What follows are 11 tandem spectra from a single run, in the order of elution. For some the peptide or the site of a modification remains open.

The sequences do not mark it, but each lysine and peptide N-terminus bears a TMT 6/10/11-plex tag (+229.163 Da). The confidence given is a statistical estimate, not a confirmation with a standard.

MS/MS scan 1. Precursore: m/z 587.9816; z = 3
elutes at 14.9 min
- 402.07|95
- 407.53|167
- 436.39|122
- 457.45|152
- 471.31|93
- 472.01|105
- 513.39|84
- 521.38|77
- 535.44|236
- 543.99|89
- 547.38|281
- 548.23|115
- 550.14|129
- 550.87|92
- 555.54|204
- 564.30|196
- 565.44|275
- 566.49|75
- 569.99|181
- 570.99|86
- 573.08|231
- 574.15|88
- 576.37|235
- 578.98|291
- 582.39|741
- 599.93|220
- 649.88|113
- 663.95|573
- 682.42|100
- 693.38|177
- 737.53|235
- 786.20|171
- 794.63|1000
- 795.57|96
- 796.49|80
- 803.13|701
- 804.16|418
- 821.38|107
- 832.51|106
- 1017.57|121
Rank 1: LREANQQQ(deam)QFNR (85%) or LREANQQQQ(deam)FNR (15%)
Positional isomers that this scan does not fully resolve.
Formula: C71[13C]4H121N24[15N]O24; Explained intensity: 50%; Bond coverage: 7 of 11; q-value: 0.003; Protein match: Spectrin alpha chain, non-erythrocytic 1 (SPTAN1, Q13813)
Explained peaks for the first candidate: {"794.63": "b11(2+)", "582.39": "precursor-H2O(3+)", "663.95": "b9(2+)", "547.38": "y4-NH3", "535.44": "b7(2+)", "737.53": "b10(2+)", "599.93": "b8(2+)", "564.30": "y4", "693.38": "y5", "407.53": "b5(2+)", "436.39": "y3", "548.23": "y4-NH3 isotope", "821.38": "y6", "682.42": "b4-NH3", "471.31": "b6(2+) or a2"}

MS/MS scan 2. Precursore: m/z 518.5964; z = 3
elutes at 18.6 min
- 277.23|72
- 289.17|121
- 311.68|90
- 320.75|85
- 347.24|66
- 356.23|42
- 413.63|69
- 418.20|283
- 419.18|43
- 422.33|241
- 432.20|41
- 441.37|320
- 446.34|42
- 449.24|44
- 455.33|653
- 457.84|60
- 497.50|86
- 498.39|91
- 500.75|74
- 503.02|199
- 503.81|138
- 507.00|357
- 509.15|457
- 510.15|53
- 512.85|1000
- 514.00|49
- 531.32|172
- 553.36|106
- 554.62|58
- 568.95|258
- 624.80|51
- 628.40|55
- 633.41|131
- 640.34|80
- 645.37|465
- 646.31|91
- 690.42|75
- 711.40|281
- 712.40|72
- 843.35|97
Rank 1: HGEST(-h2o)WNLENR (75%) or HGES(-h2o)TWNLENR (10%) or another sequence or form (15%)
Positional isomers that this scan does not fully resolve.
Protein match: Probable phosphoglycerate mutase 4 (PGAM4, Q8N0Y7)
Explained peaks for the first candidate: {"455.33": "b6(2+)", "645.37": "y5", "418.20": "y3", "568.95": "b8(2+)", "531.32": "y4", "633.41": "b9(2+)", "289.17": "y2", "553.36": "b3", "646.31": "y5 isotope", "320.75": "b4(2+)", "640.34": "b4", "690.42": "b10(2+)", "277.23": "b3(2+)", "457.84": "y7(2+)", "419.18": "y3 isotope", "446.34": "b6-H2O(2+)"}

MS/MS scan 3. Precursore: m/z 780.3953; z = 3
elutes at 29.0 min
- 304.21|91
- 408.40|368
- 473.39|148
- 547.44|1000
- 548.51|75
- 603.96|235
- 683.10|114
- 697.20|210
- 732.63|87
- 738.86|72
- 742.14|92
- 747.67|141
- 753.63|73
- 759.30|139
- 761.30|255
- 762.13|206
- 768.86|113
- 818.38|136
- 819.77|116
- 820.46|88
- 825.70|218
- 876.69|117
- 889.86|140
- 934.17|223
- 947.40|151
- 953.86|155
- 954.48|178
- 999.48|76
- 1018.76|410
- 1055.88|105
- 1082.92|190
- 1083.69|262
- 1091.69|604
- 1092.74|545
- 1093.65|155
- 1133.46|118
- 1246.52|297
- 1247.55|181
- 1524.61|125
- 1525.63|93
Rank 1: IKDM(diox)DLWEQQEEER (85%) or another sequence or form (15%)
Formula: C94[13C]8H161N23[15N]2O35S; Explained intensity: 56%; Bond coverage: 11 of 13; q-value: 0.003; Protein match: Eukaryotic translation initiation factor 3 subunit A (EIF3A, Q14152)
Explained peaks: {"547.44": "b5(2+)", "1018.76": "b12(2+)", "408.40": "b3(2+)", "1246.52": "y9", "761.30": "b8(2+)", "603.96": "b6(2+)", "825.70": "b9(2+)", "697.20": "b7(2+)", "1082.92": "b13(2+)", "1247.55": "y9 isotope", "954.48": "b11(2+)", "947.40": "y7", "889.86": "b10(2+)", "818.38": "y6", "1524.61": "y11", "1133.46": "y8", "1525.63": "y11 isotope", "304.21": "y2", "820.46": "y12(2+)", "753.63": "y11-H2O(2+)"}

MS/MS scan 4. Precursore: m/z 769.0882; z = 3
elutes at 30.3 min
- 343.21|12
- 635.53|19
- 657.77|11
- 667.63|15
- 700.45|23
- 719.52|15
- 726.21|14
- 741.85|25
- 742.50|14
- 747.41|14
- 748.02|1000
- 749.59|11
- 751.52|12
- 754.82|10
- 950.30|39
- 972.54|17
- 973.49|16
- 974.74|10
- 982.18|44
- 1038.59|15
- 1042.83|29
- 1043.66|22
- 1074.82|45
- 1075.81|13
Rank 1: IFAQDGE(-h2o)GQRIDIQM(ox)K (25%) or IFAQDGEGQRID(-h2o)IQM(ox)K (10%) or IFAQD(-h2o)GEGQRIDIQM(ox)K (5%) or another sequence or form (60%)
Positional isomers that this scan does not fully resolve.
Explained peaks for the first candidate: {"982.18": "y15(2+)"}

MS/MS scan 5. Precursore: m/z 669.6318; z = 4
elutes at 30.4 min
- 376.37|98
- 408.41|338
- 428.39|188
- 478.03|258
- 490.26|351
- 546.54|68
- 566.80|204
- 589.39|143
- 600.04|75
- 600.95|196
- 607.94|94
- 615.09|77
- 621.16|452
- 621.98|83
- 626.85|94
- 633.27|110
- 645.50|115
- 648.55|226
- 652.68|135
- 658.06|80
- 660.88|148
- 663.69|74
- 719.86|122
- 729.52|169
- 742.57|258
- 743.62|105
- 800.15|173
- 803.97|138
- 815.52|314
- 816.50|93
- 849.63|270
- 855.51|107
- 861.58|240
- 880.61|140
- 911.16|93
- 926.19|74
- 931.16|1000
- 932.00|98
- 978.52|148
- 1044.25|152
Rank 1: SNTPILVDGKDVM(diox)PEVNK (90%)
Formula: C108[13C]12H202N25[15N]3O37S; Explained intensity: 56%; Bond coverage: 10 of 17; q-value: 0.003; Protein match: Glucose-6-phosphate isomerase (GPI, P06744)
Explained peaks: {"931.16": "b13(2+)", "490.26": "y2", "408.41": "y5(2+)", "815.52": "y5", "849.63": "b12(2+)", "742.57": "b10(2+) or b5", "861.58": "y11(2+)", "800.15": "b11(2+)", "1044.25": "b15(2+)", "978.52": "y6", "589.39": "y3", "803.97": "y10(2+)", "645.50": "y13(3+)", "855.51": "b6", "376.37": "y1", "607.94": "y12(3+)", "911.16": "y12(2+)", "816.50": "y5 isotope"}

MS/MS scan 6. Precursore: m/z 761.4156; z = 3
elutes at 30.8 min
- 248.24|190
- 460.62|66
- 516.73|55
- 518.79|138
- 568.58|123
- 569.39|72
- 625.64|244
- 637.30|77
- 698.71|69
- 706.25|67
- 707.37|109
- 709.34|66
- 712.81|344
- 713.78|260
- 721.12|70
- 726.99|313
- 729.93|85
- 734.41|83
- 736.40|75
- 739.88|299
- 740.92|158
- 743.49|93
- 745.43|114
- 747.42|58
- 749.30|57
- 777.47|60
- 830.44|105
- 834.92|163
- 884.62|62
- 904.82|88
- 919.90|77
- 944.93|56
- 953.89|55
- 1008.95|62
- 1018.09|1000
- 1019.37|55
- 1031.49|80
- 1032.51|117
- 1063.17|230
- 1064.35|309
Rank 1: none found

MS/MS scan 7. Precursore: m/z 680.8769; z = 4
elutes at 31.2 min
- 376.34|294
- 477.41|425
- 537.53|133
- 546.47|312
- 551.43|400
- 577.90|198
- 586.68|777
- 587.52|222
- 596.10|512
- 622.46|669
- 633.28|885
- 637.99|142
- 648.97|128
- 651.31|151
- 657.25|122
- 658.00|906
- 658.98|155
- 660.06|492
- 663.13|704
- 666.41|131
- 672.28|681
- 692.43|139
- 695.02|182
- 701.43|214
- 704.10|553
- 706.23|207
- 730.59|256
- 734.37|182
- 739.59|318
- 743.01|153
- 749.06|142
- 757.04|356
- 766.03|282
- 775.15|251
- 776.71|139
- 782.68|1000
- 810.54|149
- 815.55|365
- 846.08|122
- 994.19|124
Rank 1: no peptide assigned

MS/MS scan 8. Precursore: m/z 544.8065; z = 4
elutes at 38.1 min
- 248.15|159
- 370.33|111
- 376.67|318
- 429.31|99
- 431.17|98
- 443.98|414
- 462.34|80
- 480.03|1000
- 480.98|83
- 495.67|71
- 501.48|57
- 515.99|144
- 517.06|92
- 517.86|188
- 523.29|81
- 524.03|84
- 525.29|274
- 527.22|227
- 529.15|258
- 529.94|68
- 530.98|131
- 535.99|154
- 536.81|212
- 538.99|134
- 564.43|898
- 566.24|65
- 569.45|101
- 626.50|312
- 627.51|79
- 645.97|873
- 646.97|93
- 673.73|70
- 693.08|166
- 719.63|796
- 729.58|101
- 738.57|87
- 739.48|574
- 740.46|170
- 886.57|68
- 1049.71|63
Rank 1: LILGLM(ox)M(diox)PPAHYDAK (90%)
Formula: C93[13C]8H164N20[15N]2O26S2; Explained intensity: 74%; Bond coverage: 6 of 14; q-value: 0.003; Protein match: Annexin A6 (ANXA6, P08133)
Explained peaks: {"480.03": "y10(3+)", "564.43": "y8(2+)", "645.97": "y9(2+)", "719.63": "y10(2+)", "739.48": "b5", "443.98": "b6(2+)", "376.67": "y8(3+)", "626.50": "b4", "525.29": "b7(2+)", "536.81": "y12(3+)", "517.86": "y11(3+)", "740.46": "b5 isotope", "515.99": "y7(2+)", "569.45": "b3", "429.31": "y2-H2O", "431.17": "y9(3+)", "627.51": "b4 isotope", "886.57": "b6", "1049.71": "b7"}

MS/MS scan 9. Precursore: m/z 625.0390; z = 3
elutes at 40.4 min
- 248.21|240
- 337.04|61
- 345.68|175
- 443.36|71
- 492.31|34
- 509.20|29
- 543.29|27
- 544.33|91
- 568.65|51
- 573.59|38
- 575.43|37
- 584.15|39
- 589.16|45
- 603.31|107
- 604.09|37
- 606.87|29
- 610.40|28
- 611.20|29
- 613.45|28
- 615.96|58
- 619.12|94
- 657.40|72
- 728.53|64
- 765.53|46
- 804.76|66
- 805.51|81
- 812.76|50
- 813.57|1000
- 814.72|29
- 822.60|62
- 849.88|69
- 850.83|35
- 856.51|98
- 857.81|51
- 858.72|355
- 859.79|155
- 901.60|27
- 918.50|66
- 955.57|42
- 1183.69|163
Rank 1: NSILAQVLDQSARAR with an M+2 precursor (85%) or another sequence or form (15%)
Formula: C76[13C]4H140N25[15N]O25; Explained intensity: 40%; Bond coverage: 7 of 14; Protein match: Programmed cell death protein 5 (PDCD5, O14737)
Explained peaks: {"813.57": "b13(2+)", "1183.69": "b9", "856.51": "b6", "544.33": "b3", "657.40": "b4", "728.53": "b5", "955.57": "b7", "543.29": "y5-NH3"}

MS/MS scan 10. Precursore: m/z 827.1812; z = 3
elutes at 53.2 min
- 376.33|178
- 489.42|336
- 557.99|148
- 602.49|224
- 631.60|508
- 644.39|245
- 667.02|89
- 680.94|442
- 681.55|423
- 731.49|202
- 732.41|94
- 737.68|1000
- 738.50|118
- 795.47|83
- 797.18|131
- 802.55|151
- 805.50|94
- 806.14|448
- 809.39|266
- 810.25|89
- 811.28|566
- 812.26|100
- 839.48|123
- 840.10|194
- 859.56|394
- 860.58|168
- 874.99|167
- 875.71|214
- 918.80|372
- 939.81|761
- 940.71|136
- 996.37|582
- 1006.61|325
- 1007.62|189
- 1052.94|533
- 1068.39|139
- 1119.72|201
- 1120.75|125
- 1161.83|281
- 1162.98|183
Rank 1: N(deam)AIDKLFVLFGAEILK (90%)
Formula: C110[13C]12H198N21[15N]3O29; Explained intensity: 74%; Bond coverage: 12 of 15; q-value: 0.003; Protein match: Transaldolase (TALDO1, P37837)
Explained peaks: {"737.68": "b9(2+)", "939.81": "b13(2+)", "996.37": "b14(2+)", "811.28": "b10(2+)", "1052.94": "b15(2+)", "631.60": "b7(2+)", "680.94": "b8(2+)", "859.56": "y6", "918.80": "y12(2+)", "489.42": "y2", "1006.61": "y7", "644.39": "b4", "602.49": "y3", "731.49": "y4", "1119.72": "y8", "1007.62": "y7 isotope", "376.33": "y1", "860.58": "y6 isotope", "874.99": "b12(2+)", "802.55": "y5", "557.99": "b6(2+)", "1068.39": "y15(2+)", "1120.75": "y8 isotope", "839.48": "b11(2+)", "732.41": "y4 isotope"}

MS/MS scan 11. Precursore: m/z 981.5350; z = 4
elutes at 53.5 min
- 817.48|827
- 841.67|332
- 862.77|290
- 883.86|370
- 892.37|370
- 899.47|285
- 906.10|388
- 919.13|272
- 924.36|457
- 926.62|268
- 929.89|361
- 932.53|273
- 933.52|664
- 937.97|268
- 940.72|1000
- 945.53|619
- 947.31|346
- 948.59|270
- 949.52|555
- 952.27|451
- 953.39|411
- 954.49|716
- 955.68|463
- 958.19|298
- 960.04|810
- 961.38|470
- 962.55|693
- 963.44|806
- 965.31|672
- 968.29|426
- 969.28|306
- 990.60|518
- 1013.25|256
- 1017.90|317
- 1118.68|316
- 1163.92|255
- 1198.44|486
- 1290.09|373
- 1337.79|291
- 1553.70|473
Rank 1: KILLEM(ox)GEFFQIQDDYLDLFGDPSVTGK with an M+1 precursor (55%) or another sequence or form (45%)
Explained peaks: {"817.48": "y6", "962.55": "b12(2+)", "1553.70": "b22(2+)", "906.10": "b11(2+)", "932.53": "y7", "926.62": "b4"}

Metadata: Organism of origin: Homo sapiens. Proteins were digested with trypsin. MS2 spectra: CID, acquired on Orbitrap Fusion Lumos. Expect fragment mass errors of up to 0.5 m/z.